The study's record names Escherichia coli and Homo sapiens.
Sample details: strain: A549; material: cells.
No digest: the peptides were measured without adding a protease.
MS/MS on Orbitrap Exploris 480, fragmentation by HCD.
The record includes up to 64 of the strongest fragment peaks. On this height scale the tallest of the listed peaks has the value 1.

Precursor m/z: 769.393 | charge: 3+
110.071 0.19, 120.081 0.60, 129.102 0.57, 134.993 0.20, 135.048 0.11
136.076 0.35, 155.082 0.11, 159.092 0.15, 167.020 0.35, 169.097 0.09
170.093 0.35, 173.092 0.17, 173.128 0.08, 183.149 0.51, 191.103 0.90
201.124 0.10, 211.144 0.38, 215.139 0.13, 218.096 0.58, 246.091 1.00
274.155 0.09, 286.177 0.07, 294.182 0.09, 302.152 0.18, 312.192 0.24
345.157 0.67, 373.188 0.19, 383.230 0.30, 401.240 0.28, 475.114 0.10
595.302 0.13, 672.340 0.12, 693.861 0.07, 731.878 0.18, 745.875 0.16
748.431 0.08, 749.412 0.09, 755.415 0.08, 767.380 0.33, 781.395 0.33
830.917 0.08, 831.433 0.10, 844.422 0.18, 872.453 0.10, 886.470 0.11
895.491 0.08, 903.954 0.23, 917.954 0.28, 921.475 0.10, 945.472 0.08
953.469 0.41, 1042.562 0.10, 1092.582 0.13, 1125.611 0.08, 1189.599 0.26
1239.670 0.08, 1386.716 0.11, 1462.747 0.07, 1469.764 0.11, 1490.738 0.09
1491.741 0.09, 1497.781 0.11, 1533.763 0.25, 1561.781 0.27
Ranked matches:
1. NMVPFPRLHFFM[Oxidation]PGFAPLTA (confidence 90%)
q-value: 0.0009
Order not shown by the fragments: N1-M2, P4-H9, P13-G14, P17-L18, T19-A20
Assigned peaks:
110.07 → imm(H)
120.08 → imm(F)
155.08 → int PG
169.10 → int AP
173.09 → y2-H2O+
183.15 → int PL-CO
191.10 → y2+
211.14 → int PL
215.14 → int LT
218.10 → a2+
246.09 → b2+
286.18 → y3-H2O+
294.18 → int PLT-H2O
302.15 → int PGF
312.19 → int PLT
345.16 → b3+
373.19 → int PGFA
383.23 → y4-H2O+
401.24 → y4+
693.86 → b11++
748.43 → int PFPRLH
755.42 → y8-H2O+
767.38 → b12++
844.42 → b14++
917.95 → b15++
953.47 → b16++
1092.58 → b9+
1386.72 → b11+
1533.76 → b12+